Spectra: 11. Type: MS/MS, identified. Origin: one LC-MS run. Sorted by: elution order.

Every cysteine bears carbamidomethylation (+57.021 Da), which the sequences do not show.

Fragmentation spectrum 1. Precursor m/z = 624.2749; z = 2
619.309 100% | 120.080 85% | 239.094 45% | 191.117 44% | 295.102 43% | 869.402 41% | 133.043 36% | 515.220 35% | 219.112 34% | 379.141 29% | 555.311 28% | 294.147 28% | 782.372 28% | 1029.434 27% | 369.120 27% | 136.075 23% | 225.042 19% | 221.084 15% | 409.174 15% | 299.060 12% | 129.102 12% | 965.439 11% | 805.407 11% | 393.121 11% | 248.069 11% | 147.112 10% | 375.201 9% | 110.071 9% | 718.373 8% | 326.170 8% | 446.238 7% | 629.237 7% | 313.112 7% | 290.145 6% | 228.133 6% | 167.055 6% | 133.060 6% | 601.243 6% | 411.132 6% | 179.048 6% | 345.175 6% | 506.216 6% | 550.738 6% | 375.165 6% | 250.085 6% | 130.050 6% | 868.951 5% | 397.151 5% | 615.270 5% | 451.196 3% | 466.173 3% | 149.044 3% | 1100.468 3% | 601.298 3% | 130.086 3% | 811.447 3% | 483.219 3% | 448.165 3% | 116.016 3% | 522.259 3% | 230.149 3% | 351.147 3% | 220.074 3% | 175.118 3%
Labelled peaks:
- 120.080: immonium F
- 129.102: y1-H2O
- 130.086: y1-NH3
- 133.043: immonium C(cam)
- 136.075: immonium Y
- 147.112: y1
- 191.117: a2
- 219.112: b2
- 220.074: int. CS-CO
- 230.149: y2-CH4SO
- 248.069: int. CS
- 294.147: y2
- 326.170: int. PLD
- 345.175: y3-CH4SO
- 351.147: a3
- 379.141: b3
- 393.121: int. CSY-H2O
- 409.174: y3
- 411.132: int. CSY
- 448.165: b4-H2O
- 466.173: b4
- 483.219: y8-CH4SO^2+
- 506.216: y8-H2O^2+
- 515.220: y8^2+
- 522.259: y4
- 550.738: y9^2+
- 555.311: y5-CH4SO
- 601.243: a5
- 601.298: y5-H2O
- 615.270: precursor-H2O^2+
- 619.309: y5
- 629.237: b5
- 718.373: y6-CH4SO
- 782.372: y6
- 805.407: y7-CH4SO
- 869.402: y7
- 965.439: y8-CH4SO
- 1029.434: y8
- 1100.468: y9
Proposed peptide: FACSYPLDM(ox)K, confident
Protein match: Uromodulin (UMOD, P07911); Species: Homo sapiens; Residues whose order the peaks leave open: none

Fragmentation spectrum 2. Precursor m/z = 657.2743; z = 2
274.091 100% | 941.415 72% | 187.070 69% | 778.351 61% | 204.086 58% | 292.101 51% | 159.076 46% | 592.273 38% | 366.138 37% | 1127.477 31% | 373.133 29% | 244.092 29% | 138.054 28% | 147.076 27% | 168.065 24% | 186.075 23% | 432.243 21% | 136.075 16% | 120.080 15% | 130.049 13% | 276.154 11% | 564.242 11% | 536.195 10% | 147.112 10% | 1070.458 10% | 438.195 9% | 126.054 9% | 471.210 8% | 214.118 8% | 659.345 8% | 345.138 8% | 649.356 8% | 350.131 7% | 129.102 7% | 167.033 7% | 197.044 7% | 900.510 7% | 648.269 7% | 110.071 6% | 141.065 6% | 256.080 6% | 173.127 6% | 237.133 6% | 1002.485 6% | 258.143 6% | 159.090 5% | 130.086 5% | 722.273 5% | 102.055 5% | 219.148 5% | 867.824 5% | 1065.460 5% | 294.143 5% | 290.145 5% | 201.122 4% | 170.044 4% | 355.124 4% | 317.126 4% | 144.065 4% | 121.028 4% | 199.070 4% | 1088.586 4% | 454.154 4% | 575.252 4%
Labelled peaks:
- 102.055: immonium E
- 129.102: y1-H2O
- 130.086: y1-NH3
- 136.075: immonium Y
- 147.112: y1
- 159.076: a2
- 159.090: immonium W
- 187.070: b2
- 244.092: b3
- 258.143: y2-H2O
- 276.154: y2
- 317.126: int. CGV
- 345.138: a4
- 350.131: int. GEY
- 355.124: b4-H2O
- 373.133: b4
- 432.243: y4
- 471.210: y7^2+
- 536.195: b5
- 564.242: y9^2+
- 575.252: y5-NH3
- 592.273: y5
- 648.269: precursor-H2O^2+
- 722.273: b6
- 778.351: y6
- 941.415: y7
- 1070.458: y8
- 1127.477: y9
Proposed peptide: DAGEYWCGVEK, confident
Protein match: CMRF35-like molecule 9 (CD300LG, Q6UXG3); Species: Homo sapiens; Residues whose order the peaks leave open: D1-A2, G8-V9

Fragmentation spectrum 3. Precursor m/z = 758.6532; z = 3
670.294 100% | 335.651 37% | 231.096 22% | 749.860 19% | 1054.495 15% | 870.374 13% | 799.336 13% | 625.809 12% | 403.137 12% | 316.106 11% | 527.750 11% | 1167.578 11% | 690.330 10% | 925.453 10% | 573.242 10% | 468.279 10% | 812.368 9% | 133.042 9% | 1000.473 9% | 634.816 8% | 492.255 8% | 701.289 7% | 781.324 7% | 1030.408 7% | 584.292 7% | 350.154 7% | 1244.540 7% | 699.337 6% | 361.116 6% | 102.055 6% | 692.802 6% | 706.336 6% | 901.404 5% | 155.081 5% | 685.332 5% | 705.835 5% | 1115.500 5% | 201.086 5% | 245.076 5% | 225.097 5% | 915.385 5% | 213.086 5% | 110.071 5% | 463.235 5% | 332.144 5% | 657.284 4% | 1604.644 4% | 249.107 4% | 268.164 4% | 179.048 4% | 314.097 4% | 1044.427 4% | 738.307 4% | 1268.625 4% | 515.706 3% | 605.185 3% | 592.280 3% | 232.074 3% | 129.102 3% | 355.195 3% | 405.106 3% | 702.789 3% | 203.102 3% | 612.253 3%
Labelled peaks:
- 102.055: immonium E
- 110.071: immonium H
- 133.042: immonium C(cam)
- 155.081: int. PG
- 179.048: y1
- 201.086: int. AE
- 225.097: int. SH
- 232.074: int. CA
- 245.076: int. DE
- 268.164: int. PGL
- 316.106: y2
- 335.651: y6^2+
- 355.195: b4
- 361.116: int. ECA
- 403.137: y3
- 405.106: int. DEC
- 468.279: b5
- 492.255: int. PGLSH
- 515.706: y9^2+
- 573.242: y5
- 670.294: y6
- 685.332: b7
- 781.324: y7-H2O
- 799.336: y7
- 870.374: y8
- 901.404: b9
- 1000.473: b10
- 1030.408: y9
- 1115.500: b11
- 1244.540: b12
- 1604.644: b15
Proposed peptide: LSPGLGCTDVDECAEPGLSHC, confident
Protein match: Uromodulin (UMOD, P07911); Species: Homo sapiens; Residues whose order the peaks leave open: L1-G4, G6-C7, T8-D9, G17-L18

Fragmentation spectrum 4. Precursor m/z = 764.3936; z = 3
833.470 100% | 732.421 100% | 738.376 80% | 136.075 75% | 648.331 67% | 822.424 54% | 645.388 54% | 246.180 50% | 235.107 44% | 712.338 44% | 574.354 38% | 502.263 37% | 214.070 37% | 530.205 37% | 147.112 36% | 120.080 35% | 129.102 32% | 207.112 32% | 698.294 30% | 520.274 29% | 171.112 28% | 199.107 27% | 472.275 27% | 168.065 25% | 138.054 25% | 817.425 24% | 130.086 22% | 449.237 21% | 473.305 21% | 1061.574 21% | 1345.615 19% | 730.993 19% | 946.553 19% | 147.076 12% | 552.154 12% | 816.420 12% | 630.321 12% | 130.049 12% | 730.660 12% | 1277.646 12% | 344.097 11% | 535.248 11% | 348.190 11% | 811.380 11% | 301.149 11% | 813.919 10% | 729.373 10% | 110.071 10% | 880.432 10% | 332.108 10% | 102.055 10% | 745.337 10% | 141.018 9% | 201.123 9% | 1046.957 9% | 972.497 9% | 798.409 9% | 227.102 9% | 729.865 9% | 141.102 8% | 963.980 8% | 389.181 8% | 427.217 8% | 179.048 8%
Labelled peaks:
- 102.055: immonium E
- 129.102: y1-H2O
- 130.086: y1-NH3
- 136.075: immonium Y
- 147.112: y1
- 171.112: int. PT-CO
- 199.107: int. PT
- 207.112: a2
- 235.107: b2
- 246.180: y2
- 301.149: int. TAQ
- 332.108: int. SED
- 348.190: b3
- 449.237: b4
- 473.305: y4
- 502.263: b5-H2O
- 520.274: b5
- 530.205: int. PTSED
- 574.354: y5
- 630.321: b6-H2O
- 645.388: y6
- 648.331: b6
- 729.373: y14-H2O^2+
- 729.865: y14-NH3^2+
- 732.421: y7
- 738.376: y14^2+
- 798.409: b8-H2O
- 816.420: b8
- 822.424: y16^2+
- 833.470: y8
- 946.553: y9
- 963.980: y19-NH3^2+
- 972.497: y19^2+
- 1061.574: y10
- 1277.646: y12
- 1345.615: b13
Proposed peptide: AYLTAQPAPTSEDLTSATNIVK, confident
Protein match: Alpha-2-macroglobulin (A2M, P01023); Species: Homo sapiens; Residues whose order the peaks leave open: A1-Y2, P7-A8, P9-T10, S11-E12, N19-I20

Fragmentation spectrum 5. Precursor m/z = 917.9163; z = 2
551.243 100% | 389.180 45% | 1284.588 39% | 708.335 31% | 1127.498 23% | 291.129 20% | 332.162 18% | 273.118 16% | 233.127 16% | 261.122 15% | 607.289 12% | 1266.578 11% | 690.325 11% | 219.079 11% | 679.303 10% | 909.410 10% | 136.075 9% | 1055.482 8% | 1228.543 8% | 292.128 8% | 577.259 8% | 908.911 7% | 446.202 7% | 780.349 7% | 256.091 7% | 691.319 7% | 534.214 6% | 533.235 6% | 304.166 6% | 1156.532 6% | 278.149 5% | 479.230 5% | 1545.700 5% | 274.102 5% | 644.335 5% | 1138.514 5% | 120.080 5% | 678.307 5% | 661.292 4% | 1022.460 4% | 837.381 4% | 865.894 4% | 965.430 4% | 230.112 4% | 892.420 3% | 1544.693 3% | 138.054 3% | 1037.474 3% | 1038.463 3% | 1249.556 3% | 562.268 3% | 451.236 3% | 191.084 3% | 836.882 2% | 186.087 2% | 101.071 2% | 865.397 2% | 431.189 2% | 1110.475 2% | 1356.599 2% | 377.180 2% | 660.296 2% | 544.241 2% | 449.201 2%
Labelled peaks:
- 101.071: immonium Q
- 120.080: immonium F
- 136.075: immonium Y
- 186.087: int. QG
- 191.084: a2
- 219.079: b2
- 230.112: int. QT
- 233.127: int. PY-CO
- 261.122: int. PY
- 273.118: y3-H2O
- 274.102: y3-NH3
- 291.129: y3
- 292.128: int. YQ
- 304.166: a3
- 332.162: b3
- 377.180: int. FQT
- 389.180: int. QPY
- 446.202: int. PYQG
- 449.201: int. TPSY
- 451.236: a4
- 479.230: b4
- 533.235: y5-H2O
- 534.214: y5-NH3
- 551.243: y5
- 577.259: int. PSYTQ
- 607.289: b5
- 644.335: b6-CH4SO
- 661.292: y6-H2O
- 679.303: y6
- 690.325: b6-H2O
- 708.335: b6
- 780.349: y7
- 892.420: b8
- 908.911: precursor-H2O^2+
- 909.410: precursor-NH3^2+
- 1037.474: b9-H2O
- 1038.463: b9-NH3
- 1055.482: b9
- 1110.475: y10-NH3
- 1127.498: y10
- 1138.514: b10-H2O
- 1156.532: b10
- 1228.543: y11
- 1266.578: b11-H2O
- 1284.588: b11
- 1356.599: y12
- 1544.693: b13
- 1545.700: b13 M+1
Proposed peptide: M(ox)ALFQTPSYTQPYQGS, confident
Protein match: Uromodulin (UMOD, P07911); Species: Homo sapiens; Residues whose order the peaks leave open: M1-A2, P7-S8, P12-Y13, Q14-S16

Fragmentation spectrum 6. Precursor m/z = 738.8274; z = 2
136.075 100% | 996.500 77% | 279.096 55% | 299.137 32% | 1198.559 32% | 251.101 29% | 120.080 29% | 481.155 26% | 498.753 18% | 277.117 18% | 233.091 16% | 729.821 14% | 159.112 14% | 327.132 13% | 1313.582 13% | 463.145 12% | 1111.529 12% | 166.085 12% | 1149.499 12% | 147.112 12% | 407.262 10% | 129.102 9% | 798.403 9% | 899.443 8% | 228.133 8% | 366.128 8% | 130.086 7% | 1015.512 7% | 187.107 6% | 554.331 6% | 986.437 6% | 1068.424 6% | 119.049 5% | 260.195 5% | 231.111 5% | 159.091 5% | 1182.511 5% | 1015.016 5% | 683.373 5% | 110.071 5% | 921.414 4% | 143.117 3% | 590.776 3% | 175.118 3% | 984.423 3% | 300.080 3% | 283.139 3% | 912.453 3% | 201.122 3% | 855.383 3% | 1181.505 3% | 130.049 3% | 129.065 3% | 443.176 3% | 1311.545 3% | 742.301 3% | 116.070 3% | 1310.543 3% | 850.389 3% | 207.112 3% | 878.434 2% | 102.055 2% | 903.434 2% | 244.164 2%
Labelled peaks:
- 102.055: immonium E
- 120.080: immonium F
- 129.102: y1-H2O
- 130.086: y1-NH3
- 136.075: immonium Y
- 147.112: y1
- 251.101: a2
- 260.195: y2
- 277.117: int. EF
- 279.096: b2
- 366.128: b3
- 407.262: y3
- 443.176: int. PTDE
- 463.145: b4-H2O
- 481.155: b4
- 498.753: y8^2+
- 554.331: y4
- 590.776: y10-H2O^2+
- 683.373: y5
- 729.821: precursor-H2O^2+
- 798.403: y6
- 899.443: y7
- 996.500: y8
- 1111.529: y9
- 1198.559: y10
- 1313.582: y11
Proposed peptide: YN(deam)SDPTDEFFLK, confident
Protein match: Collagen alpha-3(VI) chain (COL6A3, P12111); Species: Homo sapiens; Residues whose order the peaks leave open: none

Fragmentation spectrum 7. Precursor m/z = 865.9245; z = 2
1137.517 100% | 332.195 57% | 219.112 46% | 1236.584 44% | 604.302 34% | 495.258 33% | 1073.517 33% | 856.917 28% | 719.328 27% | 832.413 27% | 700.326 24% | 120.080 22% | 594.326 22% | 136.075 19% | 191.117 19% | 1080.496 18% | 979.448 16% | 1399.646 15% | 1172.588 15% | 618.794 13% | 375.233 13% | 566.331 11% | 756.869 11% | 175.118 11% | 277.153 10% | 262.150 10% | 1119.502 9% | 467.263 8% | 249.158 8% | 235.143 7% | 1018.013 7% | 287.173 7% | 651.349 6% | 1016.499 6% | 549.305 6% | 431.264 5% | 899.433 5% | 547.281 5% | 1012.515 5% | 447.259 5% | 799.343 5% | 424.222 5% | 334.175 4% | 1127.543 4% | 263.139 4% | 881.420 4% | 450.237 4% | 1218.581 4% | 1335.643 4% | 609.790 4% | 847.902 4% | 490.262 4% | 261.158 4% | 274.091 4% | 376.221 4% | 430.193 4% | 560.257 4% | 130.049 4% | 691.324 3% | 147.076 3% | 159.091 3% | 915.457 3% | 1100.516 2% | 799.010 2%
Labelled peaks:
- 120.080: immonium F
- 136.075: immonium Y
- 175.118: y1
- 191.117: a2
- 219.112: b2
- 235.143: int. YV-CO
- 249.158: int. LY-CO
- 261.158: int. FL
- 262.150: y2
- 263.139: int. YV
- 277.153: int. LY
- 332.195: b3
- 375.233: y3
- 376.221: int. LYV
- 424.222: int. FLY
- 467.263: a4
- 490.262: y4
- 495.258: b4
- 547.281: y5
- 560.257: y11-H2O^2+
- 566.331: a5
- 594.326: b5
- 604.302: y6
- 609.790: y12-H2O^2+
- 618.794: y12^2+
- 651.349: b6
- 691.324: y13-H2O^2+
- 700.326: y13^2+
- 719.328: y7
- 756.869: y14^2+
- 832.413: y8
- 856.917: precursor-H2O^2+
- 881.420: b8-H2O
- 899.433: b8
- 979.448: y9
- 1012.515: b9
- 1016.499: y10-CH4SO
- 1073.517: y11-CH4SO
- 1080.496: y10
- 1119.502: y11-H2O
- 1127.543: b10
- 1137.517: y11
- 1172.588: y12-CH4SO
- 1218.581: y12-H2O
- 1236.584: y12
- 1335.643: y13-CH4SO
- 1399.646: y13
Proposed peptide: AFLYVGTM(ox)LDGGDLSR, confident
Protein match: Uromodulin (UMOD, P07911); Species: Homo sapiens; Residues whose order the peaks leave open: A1-F2

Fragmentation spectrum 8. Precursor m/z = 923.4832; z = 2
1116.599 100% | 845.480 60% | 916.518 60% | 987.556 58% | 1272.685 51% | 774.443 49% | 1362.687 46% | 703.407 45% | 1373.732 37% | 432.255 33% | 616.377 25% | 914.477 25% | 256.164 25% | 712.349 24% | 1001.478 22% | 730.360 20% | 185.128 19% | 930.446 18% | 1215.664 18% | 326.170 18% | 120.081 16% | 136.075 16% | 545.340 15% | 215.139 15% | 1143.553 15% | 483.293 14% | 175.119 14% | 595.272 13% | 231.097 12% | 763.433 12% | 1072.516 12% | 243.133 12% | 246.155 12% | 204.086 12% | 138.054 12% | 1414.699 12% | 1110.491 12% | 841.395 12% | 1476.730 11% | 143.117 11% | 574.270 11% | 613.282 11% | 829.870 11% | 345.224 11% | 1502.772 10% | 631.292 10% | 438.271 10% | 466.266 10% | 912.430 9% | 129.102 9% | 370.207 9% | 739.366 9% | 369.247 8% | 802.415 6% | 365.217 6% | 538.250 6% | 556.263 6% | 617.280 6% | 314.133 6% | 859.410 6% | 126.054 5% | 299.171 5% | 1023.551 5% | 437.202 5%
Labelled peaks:
- 175.119: y1
- 185.128: int. AI
- 215.139: a2
- 231.097: int. TE
- 243.133: b2
- 246.155: y2
- 326.170: b3-H2O
- 345.224: y3
- 432.255: y4
- 545.340: y5
- 556.263: b5-H2O
- 574.270: b5
- 613.282: b6-H2O
- 616.377: y6
- 631.292: b6
- 703.407: y7
- 712.349: b7-H2O
- 730.360: b7
- 774.443: y8
- 802.415: y17^2+
- 841.395: b8-H2O
- 845.480: y9
- 859.410: b8
- 912.430: b9-H2O
- 914.477: precursor-H2O^2+
- 916.518: y10
- 930.446: b9
- 987.556: y11
- 1001.478: b10
- 1072.516: b11
- 1116.599: y12
- 1143.553: b12
- 1215.664: y13
- 1272.685: y14
- 1373.732: y15
- 1414.699: b15
- 1502.772: y16
Proposed peptide: ELTETGVEAAAASAISVAR, confident
Protein match: Plasma protease C1 inhibitor (SERPING1, P05155); Species: Homo sapiens; Residues whose order the peaks leave open: E1-L2

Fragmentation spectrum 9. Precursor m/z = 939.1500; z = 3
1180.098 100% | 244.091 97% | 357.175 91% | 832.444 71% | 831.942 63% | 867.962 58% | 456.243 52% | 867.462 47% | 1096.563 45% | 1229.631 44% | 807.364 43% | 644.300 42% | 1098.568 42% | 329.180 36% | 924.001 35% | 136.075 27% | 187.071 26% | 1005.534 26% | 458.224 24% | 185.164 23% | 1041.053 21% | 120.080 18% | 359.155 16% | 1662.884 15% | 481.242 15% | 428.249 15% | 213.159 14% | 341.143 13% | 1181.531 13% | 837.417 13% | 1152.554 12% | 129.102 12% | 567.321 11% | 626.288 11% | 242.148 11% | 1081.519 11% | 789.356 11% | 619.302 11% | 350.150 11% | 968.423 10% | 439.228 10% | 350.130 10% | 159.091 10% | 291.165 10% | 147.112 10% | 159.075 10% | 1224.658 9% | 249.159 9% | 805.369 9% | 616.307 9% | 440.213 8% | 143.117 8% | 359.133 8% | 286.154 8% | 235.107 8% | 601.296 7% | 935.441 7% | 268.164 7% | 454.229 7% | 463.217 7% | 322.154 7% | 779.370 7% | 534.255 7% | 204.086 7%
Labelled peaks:
- 120.080: immonium F
- 129.102: y1-H2O
- 136.075: immonium Y
- 147.112: y1
- 159.075: a2
- 185.164: int. LV-CO
- 187.071: b2
- 213.159: int. LV
- 235.107: int. AY
- 242.148: int. AGL
- 244.091: b3
- 291.165: y3
- 329.180: a4
- 357.175: b4
- 428.249: a5
- 439.228: int. PNNL
- 454.229: y4
- 456.243: b5
- 463.217: int. DAYL
- 567.321: int. PNNLK
- 601.296: y5
- 619.302: b6
- 805.369: b8
- 831.942: y15^2+
- 832.444: y15^2+ M+1
- 867.462: y16^2+
- 867.962: y16^2+ M+1
- 924.001: y17^2+
- 1005.534: y18^2+
- 1041.053: y19^2+
- 1081.519: b10
- 1096.563: y10
- 1098.568: y20^2+
- 1152.554: b11
- 1180.098: y21^2+
- 1224.658: y11
- 1229.631: y22^2+
- 1662.884: y15
Proposed peptide: DAGLVYDAYLAPNNLKPVVAEFYGSK selected as M+1, fairly confident
Protein match: Serotransferrin (TF, P02787); Species: Homo sapiens; Residues whose order the peaks leave open: D1-A2, P12-L15, P17-E21, G24-S25

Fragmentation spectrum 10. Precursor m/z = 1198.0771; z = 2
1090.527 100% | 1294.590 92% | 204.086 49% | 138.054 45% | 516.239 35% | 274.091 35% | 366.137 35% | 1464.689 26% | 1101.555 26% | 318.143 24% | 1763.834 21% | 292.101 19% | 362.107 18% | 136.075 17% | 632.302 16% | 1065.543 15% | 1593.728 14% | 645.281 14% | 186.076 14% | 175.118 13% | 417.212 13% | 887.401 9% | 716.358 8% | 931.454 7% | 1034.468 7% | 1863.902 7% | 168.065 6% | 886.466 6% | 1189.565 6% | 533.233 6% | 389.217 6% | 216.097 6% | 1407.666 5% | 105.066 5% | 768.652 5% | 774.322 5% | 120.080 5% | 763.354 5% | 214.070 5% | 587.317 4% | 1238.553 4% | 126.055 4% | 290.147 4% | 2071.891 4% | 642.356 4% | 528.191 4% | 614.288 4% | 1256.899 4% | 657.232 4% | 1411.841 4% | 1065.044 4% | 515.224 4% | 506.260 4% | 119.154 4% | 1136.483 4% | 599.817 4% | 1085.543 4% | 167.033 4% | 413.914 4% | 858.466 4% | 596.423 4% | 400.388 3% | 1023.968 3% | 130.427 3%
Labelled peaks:
- 120.080: immonium F
- 136.075: immonium Y
- 175.118: y1
- 216.097: b2
- 290.147: y2
- 318.143: int. PGY
- 417.212: int. PGYV
- 515.224: b5-H2O
- 516.239: y4
- 533.233: b5
- 587.317: int. PGYVGL
- 614.288: b6-H2O
- 632.302: b6
- 645.281: y5
- 774.322: y6
- 887.401: y7
- 931.454: b9
- 1034.468: y8
- 1090.527: y19^2+
- 1101.555: b11
- 1189.565: precursor-NH3^2+
- 1294.590: y10
- 1407.666: y11
- 1464.689: y12
- 1593.728: y13
- 1763.834: y15
Proposed peptide: SQPGYVGLEGLPYFLEEPEDR, confident
Protein match: Tyrosine-protein kinase receptor UFO (AXL, P30530); Species: Homo sapiens; Residues whose order the peaks leave open: S1-Q2, P3-Y5, G7-L8, P12-Y13, P18-E19

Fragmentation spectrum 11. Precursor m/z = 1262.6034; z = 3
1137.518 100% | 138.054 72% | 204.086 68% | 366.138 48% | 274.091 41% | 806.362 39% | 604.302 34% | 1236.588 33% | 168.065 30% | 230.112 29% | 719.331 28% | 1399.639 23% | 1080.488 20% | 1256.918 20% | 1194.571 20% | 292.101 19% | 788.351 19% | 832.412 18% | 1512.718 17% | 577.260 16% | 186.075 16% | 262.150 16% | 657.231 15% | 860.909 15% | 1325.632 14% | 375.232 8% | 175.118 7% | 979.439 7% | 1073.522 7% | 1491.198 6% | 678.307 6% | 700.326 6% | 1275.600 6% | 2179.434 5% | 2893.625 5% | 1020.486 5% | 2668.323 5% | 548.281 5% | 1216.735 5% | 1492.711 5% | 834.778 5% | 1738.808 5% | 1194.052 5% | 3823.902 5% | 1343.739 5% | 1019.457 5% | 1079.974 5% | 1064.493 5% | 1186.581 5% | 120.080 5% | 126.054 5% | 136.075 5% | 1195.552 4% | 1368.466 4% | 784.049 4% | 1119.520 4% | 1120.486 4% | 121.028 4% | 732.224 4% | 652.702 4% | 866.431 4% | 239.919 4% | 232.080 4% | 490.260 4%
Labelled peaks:
- 120.080: immonium F
- 136.075: immonium Y
- 175.118: y1
- 230.112: b2
- 262.150: y2
- 375.232: y3
- 490.260: y4
- 577.260: b5
- 604.302: y6
- 678.307: b6
- 700.326: y13^2+
- 719.331: y7
- 788.351: b7-H2O
- 806.362: b7
- 832.412: y8
- 979.439: y9
- 1073.522: y11-CH4SO
- 1080.488: y10
- 1120.486: y11-NH3
- 1137.518: y11
- 1236.588: y12
- 1256.918: precursor-NH3^3+
- 1399.639: y13
- 1512.718: y14
- 1738.808: b16
Proposed peptide: QTPSYTQPYQGSSVTLSTEAFLYVGTM(ox)LDGGDLSR, confident
Protein match: Uromodulin (UMOD, P07911); Species: Homo sapiens; Residues whose order the peaks leave open: Q1-T2, P3-Y5, P8-L16, S17-F21

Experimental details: The biological source of the sample is Homo sapiens. Sample conditions: material: urine. Fragmentation was done with HCD.